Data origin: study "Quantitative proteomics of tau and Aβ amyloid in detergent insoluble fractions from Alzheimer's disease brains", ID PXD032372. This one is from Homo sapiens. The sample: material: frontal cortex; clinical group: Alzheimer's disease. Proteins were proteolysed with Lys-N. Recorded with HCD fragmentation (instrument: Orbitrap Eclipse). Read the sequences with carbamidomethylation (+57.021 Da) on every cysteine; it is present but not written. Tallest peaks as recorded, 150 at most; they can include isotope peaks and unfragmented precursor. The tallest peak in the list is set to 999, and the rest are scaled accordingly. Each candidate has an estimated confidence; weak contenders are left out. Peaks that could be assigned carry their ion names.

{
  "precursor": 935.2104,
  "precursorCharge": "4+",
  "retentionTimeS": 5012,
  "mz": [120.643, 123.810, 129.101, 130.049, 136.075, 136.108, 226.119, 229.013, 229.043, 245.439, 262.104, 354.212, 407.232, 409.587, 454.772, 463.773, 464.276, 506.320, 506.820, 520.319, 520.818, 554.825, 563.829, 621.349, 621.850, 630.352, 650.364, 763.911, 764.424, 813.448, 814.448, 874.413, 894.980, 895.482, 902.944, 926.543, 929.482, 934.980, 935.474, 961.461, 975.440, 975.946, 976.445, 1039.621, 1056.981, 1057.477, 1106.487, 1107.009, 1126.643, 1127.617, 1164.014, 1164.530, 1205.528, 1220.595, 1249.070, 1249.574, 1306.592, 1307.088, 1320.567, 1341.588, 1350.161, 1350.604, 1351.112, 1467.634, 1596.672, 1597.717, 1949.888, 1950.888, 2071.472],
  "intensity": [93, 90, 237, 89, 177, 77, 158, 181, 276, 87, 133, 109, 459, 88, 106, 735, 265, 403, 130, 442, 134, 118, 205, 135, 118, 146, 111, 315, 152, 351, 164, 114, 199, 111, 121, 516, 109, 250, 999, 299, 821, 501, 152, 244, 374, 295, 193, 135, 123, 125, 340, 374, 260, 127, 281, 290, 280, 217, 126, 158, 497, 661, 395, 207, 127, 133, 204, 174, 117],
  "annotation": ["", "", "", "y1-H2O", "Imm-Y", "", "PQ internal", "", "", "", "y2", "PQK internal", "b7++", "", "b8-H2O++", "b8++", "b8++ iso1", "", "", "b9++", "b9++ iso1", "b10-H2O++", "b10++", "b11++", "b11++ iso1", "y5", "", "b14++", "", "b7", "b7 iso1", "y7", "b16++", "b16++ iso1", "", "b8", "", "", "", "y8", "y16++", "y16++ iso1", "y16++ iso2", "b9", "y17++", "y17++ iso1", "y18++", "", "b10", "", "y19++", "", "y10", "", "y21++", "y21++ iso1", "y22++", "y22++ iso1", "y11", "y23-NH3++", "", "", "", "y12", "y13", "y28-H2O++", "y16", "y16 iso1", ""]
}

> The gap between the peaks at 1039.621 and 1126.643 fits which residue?
The difference is 87.022, which corresponds to serine (S), residue mass 87.032.

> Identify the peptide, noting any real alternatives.
KQRITADLLSN[+0.9840]GIDVYPQKEFDEDSEDRLVNE
Confidence: near certain, 98%

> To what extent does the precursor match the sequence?
The calculated m/z comes out at 935.2090, for an error of +1.5 ppm.